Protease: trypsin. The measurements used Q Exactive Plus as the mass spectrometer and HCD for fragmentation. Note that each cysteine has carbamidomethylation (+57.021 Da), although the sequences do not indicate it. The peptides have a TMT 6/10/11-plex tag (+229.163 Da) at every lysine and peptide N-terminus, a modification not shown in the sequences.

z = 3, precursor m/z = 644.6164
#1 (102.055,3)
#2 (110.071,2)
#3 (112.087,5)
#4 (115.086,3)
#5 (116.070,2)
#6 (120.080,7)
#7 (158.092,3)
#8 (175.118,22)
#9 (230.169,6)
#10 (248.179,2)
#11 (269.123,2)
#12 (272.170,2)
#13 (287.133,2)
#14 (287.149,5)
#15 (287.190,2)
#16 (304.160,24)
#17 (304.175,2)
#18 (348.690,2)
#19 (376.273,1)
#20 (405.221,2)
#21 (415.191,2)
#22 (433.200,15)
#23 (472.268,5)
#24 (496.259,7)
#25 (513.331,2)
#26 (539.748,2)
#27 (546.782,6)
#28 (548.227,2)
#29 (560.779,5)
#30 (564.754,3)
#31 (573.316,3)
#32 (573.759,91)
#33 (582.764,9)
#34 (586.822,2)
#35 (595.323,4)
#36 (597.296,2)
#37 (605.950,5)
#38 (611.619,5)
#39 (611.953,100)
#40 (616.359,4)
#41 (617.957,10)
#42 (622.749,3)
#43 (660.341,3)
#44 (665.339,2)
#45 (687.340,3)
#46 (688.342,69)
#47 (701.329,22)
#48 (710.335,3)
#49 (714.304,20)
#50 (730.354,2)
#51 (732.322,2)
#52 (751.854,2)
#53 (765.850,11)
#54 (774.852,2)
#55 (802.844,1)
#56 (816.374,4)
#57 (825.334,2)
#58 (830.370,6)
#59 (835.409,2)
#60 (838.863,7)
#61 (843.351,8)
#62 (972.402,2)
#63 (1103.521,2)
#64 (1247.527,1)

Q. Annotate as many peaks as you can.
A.
imm. E: 102.055
imm. R-NH3: 112.087
imm. F: 120.080
y1-NH3: 158.092
y1: 175.118
whole tag: 230.169
y2-NH3: 287.133
b1: 287.190
y2: 304.160
int. FR: 304.175
y3-H2O: 415.191
y3: 433.200
b3: 472.268
b7++: 496.259
y4: 548.227
b8++: 560.779
b4: 573.316
y9-H3PO4++: 573.759
precursor-H3PO4+++: 611.953
y9++: 622.749
b5: 688.342
b11-H3PO4++: 701.329
y6-H3PO4: 714.304
b12-H3PO4++: 765.850
b13-H3PO4++: 830.370
b6: 835.409
b8-NH3: 1103.521

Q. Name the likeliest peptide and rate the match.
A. GGQTDFREPS[+79.9663]DEER
Conf.: 99%

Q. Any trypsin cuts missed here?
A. No cut occurred after R7, so the count is 1.